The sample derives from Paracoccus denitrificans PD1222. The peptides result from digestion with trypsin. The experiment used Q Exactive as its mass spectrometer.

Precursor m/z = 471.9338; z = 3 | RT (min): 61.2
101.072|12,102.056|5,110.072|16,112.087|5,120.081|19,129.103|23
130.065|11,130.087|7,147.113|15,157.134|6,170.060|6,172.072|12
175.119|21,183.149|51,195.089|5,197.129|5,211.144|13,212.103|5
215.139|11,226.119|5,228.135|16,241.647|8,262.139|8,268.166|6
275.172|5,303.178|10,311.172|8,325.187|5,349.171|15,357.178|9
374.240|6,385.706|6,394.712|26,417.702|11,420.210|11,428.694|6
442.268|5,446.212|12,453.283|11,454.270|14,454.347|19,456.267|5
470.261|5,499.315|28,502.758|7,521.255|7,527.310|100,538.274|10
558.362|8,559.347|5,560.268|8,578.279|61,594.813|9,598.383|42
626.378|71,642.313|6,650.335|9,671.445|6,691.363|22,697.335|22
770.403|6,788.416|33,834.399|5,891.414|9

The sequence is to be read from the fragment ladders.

The precursor sits at m/z 471.9338 with charge 3+, so the neutral mass is 1412.780 Da.

Beginning at water plus a proton (19.018), read the y ions from the C-terminus:
y1 147.113: +128.095 = K
y2 262.139: +115.026 = D
y3 349.171: +87.032 = S
y4 420.210: +71.039 = A
y5 521.255: +101.045 = T
y6 578.279: +57.024 = G
y7 691.363: +113.084 = L/I
y8 788.416: +97.053 = P
Subtract the last y ion from the whole peptide (MH+): 625.37 = a gap of unknown composition

b series, read from the N-terminus, beginning at a proton (1.007):
b? 527.310: +526.303 = a gap of unknown composition
b? 626.378: +99.068 = V

Partial sequence: {526.303}VPLGTASDK. L stands for leucine or isoleucine, which have the same mass.

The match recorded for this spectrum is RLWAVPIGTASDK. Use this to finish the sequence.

- RLWA: calculated 526.302, observed 526.303
Calculated mass 1412.778 Da; observed 1412.780 Da.

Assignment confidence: 99%
Assigned peaks: immonium R-NH3 (112.087) | y1-H2O (129.103) | y1-NH3 (130.087) | y1 (147.113) | internal PI-CO (183.149) | internal VP (197.129) | internal PI (211.144) | y2 (262.139) | internal AVP (268.166) | y3 (349.171) | y8-H2O++ (385.706) | y8++ (394.712) | y4 (420.210) | a4 (499.315) | y5 (521.255) | b4 (527.310) | y6-H2O (560.268) | y6 (578.279) | a5 (598.383) | b5 (626.378) | y7 (691.363) | y8-H2O (770.403) | y8 (788.416)
Apparently also in the isolation window: IEGGLVQLALGHGAQHER, 4+, precursor 472.01. Ions: y1 (175.119) | b4 (357.178) | b5 (470.261) | y6 (697.335) | y7 (834.399) | y8 (891.414)